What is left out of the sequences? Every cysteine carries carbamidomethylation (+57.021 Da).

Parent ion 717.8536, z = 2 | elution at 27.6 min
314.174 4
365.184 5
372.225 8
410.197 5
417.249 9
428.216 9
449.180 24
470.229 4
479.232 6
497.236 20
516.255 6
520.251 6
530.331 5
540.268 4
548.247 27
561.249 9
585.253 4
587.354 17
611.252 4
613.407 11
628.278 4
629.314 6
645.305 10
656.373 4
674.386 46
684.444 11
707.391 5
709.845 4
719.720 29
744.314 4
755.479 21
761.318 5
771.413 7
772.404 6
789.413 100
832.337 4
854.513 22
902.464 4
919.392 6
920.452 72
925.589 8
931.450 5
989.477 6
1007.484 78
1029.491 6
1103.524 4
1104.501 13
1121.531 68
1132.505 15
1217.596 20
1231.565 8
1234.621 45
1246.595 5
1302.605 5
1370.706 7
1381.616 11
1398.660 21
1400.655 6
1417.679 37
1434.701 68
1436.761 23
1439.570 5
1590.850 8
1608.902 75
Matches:
1. EALNSMDSGLELR	0.99
Modifications: none
Precursor mass error: +7.4 ppm
Backbone bonds with an ion: 9 of 12
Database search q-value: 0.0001
Peak assignments: 314.174 = b3+, 417.249 = y3+, 428.216 = b4+, 497.236 = b5-H2O+, 530.331 = y4+, 587.354 = y5+, 628.278 = b6-H2O+, 656.373 = y6-H2O+, 674.386 = y6+, 761.318 = b7+, 789.413 = y7+, 920.452 = y8+, 989.477 = y9-H2O+, 1007.484 = y9+, 1103.524 = y10-H2O+, 1104.501 = y10-NH3+, 1121.531 = y10+, 1217.596 = y11-NH3+, 1234.621 = y11+, 1434.701 = precursor+

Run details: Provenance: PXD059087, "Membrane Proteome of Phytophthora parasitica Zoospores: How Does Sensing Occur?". The biological source of the sample is Phytophthora nicotianae. Enzymatic digestion was performed using trypsin. Mass spectrometer used: timsTOF Pro.